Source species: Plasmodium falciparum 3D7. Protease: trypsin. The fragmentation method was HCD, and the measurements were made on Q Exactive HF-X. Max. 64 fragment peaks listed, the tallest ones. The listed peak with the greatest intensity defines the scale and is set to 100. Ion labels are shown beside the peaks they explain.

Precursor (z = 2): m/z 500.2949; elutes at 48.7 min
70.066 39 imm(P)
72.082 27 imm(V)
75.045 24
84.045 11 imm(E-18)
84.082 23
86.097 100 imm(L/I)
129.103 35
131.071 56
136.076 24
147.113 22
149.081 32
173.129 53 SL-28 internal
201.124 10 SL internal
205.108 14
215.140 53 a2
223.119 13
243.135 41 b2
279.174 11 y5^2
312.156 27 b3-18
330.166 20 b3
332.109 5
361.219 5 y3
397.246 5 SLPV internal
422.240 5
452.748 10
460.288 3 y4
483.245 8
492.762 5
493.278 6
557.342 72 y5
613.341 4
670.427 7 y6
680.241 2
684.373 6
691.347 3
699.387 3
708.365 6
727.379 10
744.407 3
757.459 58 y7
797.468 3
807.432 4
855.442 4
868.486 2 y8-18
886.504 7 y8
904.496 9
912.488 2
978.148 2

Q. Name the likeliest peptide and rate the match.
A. LESLPVSVR
Probability correct: 99%